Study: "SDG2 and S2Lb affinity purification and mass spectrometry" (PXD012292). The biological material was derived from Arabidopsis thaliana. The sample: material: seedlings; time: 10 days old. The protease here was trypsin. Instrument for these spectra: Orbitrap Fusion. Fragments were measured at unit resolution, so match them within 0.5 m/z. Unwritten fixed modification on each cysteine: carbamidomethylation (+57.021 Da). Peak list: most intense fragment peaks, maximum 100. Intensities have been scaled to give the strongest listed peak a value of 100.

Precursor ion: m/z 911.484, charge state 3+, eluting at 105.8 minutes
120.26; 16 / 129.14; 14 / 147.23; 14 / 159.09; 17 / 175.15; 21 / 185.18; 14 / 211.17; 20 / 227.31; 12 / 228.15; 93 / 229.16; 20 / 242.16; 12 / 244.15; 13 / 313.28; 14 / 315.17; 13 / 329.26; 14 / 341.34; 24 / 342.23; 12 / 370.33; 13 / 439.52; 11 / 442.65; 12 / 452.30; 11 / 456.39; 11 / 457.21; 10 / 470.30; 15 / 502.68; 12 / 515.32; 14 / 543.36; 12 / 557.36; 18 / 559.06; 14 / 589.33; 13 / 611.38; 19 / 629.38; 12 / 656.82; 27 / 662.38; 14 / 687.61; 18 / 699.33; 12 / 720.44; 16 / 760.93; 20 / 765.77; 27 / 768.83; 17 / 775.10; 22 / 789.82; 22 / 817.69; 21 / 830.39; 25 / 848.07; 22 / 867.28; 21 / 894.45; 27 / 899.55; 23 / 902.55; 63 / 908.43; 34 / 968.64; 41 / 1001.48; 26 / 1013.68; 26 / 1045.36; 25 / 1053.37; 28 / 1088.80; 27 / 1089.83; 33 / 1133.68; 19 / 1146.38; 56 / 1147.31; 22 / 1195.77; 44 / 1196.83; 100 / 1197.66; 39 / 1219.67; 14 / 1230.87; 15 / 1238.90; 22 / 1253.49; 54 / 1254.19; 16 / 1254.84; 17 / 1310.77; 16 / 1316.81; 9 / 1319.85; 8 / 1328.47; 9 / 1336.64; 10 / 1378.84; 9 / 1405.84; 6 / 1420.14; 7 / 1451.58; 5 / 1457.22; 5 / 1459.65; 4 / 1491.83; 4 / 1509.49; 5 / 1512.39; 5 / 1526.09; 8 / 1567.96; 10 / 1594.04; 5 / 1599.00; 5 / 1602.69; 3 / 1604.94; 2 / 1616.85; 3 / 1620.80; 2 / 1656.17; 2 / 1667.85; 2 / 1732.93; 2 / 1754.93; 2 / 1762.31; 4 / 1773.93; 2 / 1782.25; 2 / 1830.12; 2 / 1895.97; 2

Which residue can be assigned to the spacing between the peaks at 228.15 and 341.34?
The gap equals 113.19 and corresponds to leucine or isoleucine (L/I), which has a residue mass of 113.08.

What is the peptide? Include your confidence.
INITDAAVDLLGSLGYDPNYGARPVK
Estimated confidence: very strong
Competing matches: none

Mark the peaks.
y1-H2O 129.14
y1 147.23
b2-NH3 211.17
b2 228.15
a3 313.28
b3 341.34
b5 557.36
y10^2+ 559.06
b6-NH3 611.38
b7 699.33
y14^2+ 768.83
y9 1001.48
y20^2+ 1053.37
y21^2+ 1088.80
y22^2+ 1146.38
b23^2+ 1195.77
y23^2+ or b12 1196.83
y24^2+ 1253.49
y12 1336.64
b14-H2O 1378.84
y15 1594.04
b16-H2O 1599.00
b16 1616.85

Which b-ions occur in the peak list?
b2, b3, b5, b7, b16 and b23.

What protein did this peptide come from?
Chaperone protein ClpB3, chloroplastic (CLPB3, Q9LF37), residues 877 to 902 (not unique: other genes encoding it, 1).

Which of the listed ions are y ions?
y1, y9, y10, y12, y14, y15, y20, y21, y22 and y24.

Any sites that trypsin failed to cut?
None were missed.